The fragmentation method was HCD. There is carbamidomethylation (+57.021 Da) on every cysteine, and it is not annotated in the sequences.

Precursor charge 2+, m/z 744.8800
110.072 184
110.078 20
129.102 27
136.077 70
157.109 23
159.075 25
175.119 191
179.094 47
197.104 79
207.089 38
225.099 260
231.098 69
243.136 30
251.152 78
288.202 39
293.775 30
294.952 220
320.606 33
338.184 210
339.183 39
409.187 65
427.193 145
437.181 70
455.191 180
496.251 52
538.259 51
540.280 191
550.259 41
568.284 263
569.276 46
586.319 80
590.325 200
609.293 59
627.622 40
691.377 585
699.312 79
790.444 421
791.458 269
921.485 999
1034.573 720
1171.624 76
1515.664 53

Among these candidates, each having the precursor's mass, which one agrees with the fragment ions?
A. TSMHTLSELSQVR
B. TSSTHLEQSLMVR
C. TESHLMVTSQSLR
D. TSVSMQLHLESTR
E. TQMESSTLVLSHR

Choice C (TESHLMVTSQSLR). Matches (b and y ions) = 1 for A, 1 for B, 12 for C, 1 for D and 1 for E.

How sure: high, 99%
Peak annotations:
ion	m/z
y1	175.12
y2	288.20
y5	590.33
y6	691.38
y7	790.44
y8	921.49
y9	1034.57
y10	1171.62
y10 2+	586.32
b2	231.10
b4	455.19
b6	699.31
y1-H2O	157.11
b4-H2O	437.18
b5-H2O	550.26
a4	427.19
internal SH-CO	197.10
internal SH-H2O	207.09
internal SH	225.10
internal HL	251.15
internal SHL	338.18
imm. H	110.07